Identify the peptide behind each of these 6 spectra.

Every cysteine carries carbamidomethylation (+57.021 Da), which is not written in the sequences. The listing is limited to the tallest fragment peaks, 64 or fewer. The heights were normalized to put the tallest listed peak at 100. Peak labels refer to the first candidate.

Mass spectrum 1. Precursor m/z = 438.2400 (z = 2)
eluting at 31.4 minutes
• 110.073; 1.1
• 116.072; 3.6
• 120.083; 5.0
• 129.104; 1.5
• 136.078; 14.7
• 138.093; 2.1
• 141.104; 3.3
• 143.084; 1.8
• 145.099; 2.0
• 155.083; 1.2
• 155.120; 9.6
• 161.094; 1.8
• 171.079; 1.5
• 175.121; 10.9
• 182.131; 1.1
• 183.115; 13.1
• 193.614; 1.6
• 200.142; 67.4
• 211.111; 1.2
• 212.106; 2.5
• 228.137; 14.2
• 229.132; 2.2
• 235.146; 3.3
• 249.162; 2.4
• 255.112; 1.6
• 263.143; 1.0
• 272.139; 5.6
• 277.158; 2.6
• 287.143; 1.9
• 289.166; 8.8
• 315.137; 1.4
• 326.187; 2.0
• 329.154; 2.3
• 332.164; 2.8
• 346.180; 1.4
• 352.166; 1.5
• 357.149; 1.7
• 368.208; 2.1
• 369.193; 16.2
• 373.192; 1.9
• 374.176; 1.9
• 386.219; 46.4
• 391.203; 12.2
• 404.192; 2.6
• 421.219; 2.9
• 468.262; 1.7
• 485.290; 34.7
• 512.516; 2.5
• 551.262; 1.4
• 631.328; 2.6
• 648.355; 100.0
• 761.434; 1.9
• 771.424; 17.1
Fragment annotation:
136.078: immonium Y
175.121: y_1
200.142: a_2
211.111: b_2-NH3
212.106: int PN
228.137: b_2
235.146: int YV-CO
249.162: int LY-CO
263.143: int YV
272.139: y_2-NH3
277.158: int LY
289.166: y_2
368.208: y_3-H2O
369.193: y_3-NH3
373.192: b_3-H2O
374.176: b_3-NH3
386.219: y_3
391.203: b_3
468.262: y_4-NH3
485.290: y_4
631.328: y_5-NH3
648.355: y_5
761.434: y_6
Sequence: NLYVPNR [very likely]
Formula: C39H62N12O11
Protein: DDB1- and CUL4-associated factor 4-like protein 1 (DCAF4L1, Q3SXM0)
Species: Homo sapiens

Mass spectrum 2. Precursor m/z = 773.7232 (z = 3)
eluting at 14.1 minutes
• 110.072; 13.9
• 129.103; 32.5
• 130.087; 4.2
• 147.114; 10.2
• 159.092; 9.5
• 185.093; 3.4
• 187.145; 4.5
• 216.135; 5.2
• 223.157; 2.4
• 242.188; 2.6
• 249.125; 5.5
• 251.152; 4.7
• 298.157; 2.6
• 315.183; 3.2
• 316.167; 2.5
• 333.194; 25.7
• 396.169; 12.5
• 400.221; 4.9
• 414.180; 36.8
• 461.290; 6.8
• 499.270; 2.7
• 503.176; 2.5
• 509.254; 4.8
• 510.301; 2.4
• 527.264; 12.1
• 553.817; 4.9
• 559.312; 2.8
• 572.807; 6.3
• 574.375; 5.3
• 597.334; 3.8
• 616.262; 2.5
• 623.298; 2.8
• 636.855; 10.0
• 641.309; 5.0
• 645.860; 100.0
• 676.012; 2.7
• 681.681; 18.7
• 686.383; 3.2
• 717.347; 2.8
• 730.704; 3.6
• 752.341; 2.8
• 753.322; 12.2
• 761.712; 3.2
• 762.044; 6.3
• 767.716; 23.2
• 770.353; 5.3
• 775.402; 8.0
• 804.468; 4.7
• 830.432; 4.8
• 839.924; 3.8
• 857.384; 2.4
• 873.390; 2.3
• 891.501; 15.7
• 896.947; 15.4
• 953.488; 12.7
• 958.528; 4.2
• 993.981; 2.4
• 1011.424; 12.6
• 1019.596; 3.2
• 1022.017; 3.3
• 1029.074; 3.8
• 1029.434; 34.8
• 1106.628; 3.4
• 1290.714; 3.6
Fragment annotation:
110.072: immonium H
129.103: y_1-H2O
130.087: y_1-NH3
147.114: y_1
159.092: immonium W
185.093: int PS
216.135: int SK
223.157: int HL-CO
242.188: int IK
249.125: a_2
251.152: int HL
315.183: y_2-H2O
316.167: y_2-NH3
333.194: y_2
396.169: b_3-H2O
400.221: int PSSK
414.180: b_3
461.290: y_3
499.270: a_4
509.254: b_4-H2O
510.301: y_8++
527.264: b_4
553.817: y_9++
574.375: y_4
597.334: y_10++
623.298: b_5-H2O
636.855: y_11-H2O++
641.309: b_5
645.860: y_11++
681.681: y_18+++
730.704: y_19+++
752.341: b_6-H2O
753.322: b_6-NH3
767.716: prec-H2O+++
770.353: b_6
775.402: y_14++
804.468: y_6
839.924: y_15++
857.384: b_7
873.390: b_16++
891.501: y_7
896.947: y_16++
953.488: y_17++
993.981: b_18++
1011.424: b_9-H2O
1019.596: y_8
1022.017: y_18++
1029.434: b_9
1106.628: y_9
1290.714: y_11
Sequence: EFHLNESGDPSSKSTEIKWK [very likely]
Formula: C102H155N27O35

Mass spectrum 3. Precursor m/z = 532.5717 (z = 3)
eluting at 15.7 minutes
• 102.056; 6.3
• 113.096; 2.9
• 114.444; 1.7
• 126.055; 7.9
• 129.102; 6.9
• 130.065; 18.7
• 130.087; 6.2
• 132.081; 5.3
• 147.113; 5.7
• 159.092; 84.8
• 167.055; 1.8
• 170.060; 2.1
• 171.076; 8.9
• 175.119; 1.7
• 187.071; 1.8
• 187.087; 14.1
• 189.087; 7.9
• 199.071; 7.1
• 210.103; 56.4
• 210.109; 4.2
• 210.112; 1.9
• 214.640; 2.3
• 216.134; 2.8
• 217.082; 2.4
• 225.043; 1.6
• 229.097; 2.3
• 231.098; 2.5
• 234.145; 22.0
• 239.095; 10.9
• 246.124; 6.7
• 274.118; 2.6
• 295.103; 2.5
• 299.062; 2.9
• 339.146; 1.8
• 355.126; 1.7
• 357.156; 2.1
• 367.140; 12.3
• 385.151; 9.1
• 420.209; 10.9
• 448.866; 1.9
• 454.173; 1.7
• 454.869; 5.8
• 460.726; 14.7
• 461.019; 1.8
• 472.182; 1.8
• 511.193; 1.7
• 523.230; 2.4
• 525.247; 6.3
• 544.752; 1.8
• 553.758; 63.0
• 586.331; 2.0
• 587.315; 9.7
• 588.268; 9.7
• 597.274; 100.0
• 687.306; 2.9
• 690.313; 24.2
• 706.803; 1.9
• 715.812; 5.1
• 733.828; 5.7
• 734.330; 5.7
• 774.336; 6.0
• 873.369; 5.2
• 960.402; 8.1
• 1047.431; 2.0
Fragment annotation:
102.056: a_1
129.102: y_1-H2O
130.087: y_1-NH3
147.113: y_1
159.092: immonium W
187.071: int GE
189.087: a_2
199.071: b_2-H2O
216.134: y_2-H2O
217.082: b_2
231.098: int ET
234.145: y_2
246.124: int SW-CO
274.118: int SW
385.151: b_3-H2O
420.209: y_4
460.726: y_8++
472.182: b_4-H2O
525.247: y_9++
544.752: y_10-H2O++
553.758: y_10++
588.268: y_11-H2O++
597.274: y_11++
690.313: y_12++
733.828: y_13++
734.330: y_13++ isotope
Sequence: ESWSGETRQDGESK [near certain]
Formula: C64H98N20O28
Protein: RNA-binding protein 6 (RBM6, P78332)
Species: Homo sapiens

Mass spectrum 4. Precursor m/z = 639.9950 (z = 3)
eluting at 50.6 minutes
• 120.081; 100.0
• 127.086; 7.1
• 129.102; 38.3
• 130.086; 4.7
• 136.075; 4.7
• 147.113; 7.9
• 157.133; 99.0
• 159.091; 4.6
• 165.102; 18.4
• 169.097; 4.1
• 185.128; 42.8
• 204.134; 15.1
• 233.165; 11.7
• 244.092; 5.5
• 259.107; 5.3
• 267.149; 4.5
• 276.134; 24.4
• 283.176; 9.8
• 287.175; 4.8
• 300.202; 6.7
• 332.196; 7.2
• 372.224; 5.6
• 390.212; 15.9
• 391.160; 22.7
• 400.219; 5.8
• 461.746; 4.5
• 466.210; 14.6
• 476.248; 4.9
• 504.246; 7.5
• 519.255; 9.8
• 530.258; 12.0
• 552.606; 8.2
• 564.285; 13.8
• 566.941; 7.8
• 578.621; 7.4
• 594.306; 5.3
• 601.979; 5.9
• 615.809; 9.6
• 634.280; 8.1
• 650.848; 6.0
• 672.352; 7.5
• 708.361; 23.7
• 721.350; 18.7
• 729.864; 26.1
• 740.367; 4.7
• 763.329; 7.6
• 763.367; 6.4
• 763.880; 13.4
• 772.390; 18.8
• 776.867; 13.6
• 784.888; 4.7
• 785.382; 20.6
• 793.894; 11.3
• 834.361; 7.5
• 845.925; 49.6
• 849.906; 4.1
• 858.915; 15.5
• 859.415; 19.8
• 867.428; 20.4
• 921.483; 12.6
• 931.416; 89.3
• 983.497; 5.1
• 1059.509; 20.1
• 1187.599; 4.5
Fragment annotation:
120.081: immonium F
129.102: y_1-H2O
130.086: y_1-NH3
147.113: y_1
159.091: immonium W
169.097: int PA
204.134: y_2
244.092: int QD
276.134: int FQ
390.212: y_3
391.160: int FQD
466.210: y_8++
504.246: int LFQD
519.255: y_4
530.258: y_9++
564.285: y_14+++
594.306: y_10++
601.979: y_15+++
634.280: y_5
650.848: y_11++
708.361: y_12++
763.329: y_6
763.880: y_13-NH3++
772.390: y_13++
834.361: y_7
845.925: y_14++
931.416: y_8
1059.509: y_9
1187.599: y_10
Sequence: (carb)-ALFQDIKKPAEDEWGK [very likely]; else ALFQDIK(carb)KPAEDEWGK [long shot]
Formula: C87H132N22O27
Protein: Ferritin light chain (FTL, P02792)
Species: Homo sapiens

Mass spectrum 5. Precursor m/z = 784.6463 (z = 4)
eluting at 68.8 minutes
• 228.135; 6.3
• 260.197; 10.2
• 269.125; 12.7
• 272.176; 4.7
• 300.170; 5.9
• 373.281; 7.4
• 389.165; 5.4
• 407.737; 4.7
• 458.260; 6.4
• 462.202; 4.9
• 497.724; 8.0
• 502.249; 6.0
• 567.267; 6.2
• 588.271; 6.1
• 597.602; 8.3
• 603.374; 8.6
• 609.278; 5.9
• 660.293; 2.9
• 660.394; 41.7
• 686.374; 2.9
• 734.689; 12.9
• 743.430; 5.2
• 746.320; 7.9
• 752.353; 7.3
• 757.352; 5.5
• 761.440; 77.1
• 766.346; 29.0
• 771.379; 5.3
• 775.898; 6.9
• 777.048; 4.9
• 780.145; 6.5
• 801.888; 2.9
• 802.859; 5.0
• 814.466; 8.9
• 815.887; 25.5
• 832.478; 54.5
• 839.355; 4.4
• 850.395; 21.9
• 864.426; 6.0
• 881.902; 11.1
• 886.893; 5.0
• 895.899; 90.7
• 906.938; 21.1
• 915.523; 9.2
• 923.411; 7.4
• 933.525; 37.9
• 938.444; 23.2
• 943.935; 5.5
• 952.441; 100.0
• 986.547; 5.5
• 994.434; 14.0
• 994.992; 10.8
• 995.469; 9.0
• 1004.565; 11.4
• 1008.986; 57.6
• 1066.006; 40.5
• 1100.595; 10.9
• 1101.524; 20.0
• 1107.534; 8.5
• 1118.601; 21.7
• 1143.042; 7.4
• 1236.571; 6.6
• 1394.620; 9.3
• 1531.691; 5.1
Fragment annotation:
228.135: int IN
260.197: y_2
272.176: a_2
300.170: b_2
373.281: y_3
389.165: b_7-NH3++
407.737: y_8-H2O++
458.260: y_9-H2O++
462.202: b_8++
497.724: b_9++
597.602: b_16+++
603.374: y_5
609.278: b_5
660.394: y_6
734.689: b_20+++
743.430: y_7-H2O
757.352: b_14-H2O++
761.440: y_7
766.346: b_14++
780.145: prec-NH3++++
814.466: y_8-H2O
815.887: b_15++
832.478: y_8
886.893: b_16-H2O++
895.899: b_16++
915.523: y_9-H2O
923.411: b_8
933.525: y_9
943.935: b_17-NH3++
952.441: b_17++
986.547: y_10-H2O
994.434: b_9
1004.565: y_10
1008.986: b_18++
1066.006: b_19++
1100.595: y_11-H2O
1101.524: b_20++
1107.534: b_10
1118.601: y_11
1143.042: b_21-H2O++
1236.571: b_11
1394.620: b_13
1531.691: b_14
Sequence: LWGDHGQEALESAHVCLINATATGTEILK picked at isotope +1 [very likely]
Formula: C136H216N38O45S
Protein: NEDD8-activating enzyme E1 regulatory subunit (NAE1, Q13564)
Species: Homo sapiens

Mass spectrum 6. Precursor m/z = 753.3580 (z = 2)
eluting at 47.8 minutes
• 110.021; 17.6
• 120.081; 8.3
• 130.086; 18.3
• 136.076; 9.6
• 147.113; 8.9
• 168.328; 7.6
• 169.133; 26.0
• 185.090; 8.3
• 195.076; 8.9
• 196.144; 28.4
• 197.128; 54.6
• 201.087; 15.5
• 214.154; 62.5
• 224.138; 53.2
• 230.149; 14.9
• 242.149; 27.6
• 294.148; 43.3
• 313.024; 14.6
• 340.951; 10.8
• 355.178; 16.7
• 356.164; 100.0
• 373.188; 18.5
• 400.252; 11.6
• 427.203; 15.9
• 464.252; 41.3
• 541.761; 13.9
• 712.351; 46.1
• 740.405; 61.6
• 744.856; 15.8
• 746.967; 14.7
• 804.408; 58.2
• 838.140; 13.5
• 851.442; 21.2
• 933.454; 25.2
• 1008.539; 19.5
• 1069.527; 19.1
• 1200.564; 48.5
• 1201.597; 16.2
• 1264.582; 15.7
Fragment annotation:
130.086: y_1-NH3
147.113: y_1
201.087: int AE
214.154: a_2
224.138: b_2-H2O
230.149: y_2-CH4SO
242.149: b_2
294.148: y_2
355.178: b_3-H2O
356.164: b_3-NH3
373.188: b_3
400.252: y_4-CH4SO
427.203: b_4-NH3
464.252: y_4
740.405: y_7-CH4SO
744.856: prec-NH3++
804.408: y_7
933.454: y_8
1069.527: y_10-CH4SO
1200.564: y_11-CH4SO
1264.582: y_11
Sequence: QLMAEEGPWGLM(ox)K [near certain]
Formula: C66H104N16O20S2
Protein: Solute carrier family 25 member 44 (SLC25A44, Q96H78)
Species: Homo sapiens

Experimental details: Sample origin: Homo sapiens. Digestion: trypsin. Fragmentation | HCD.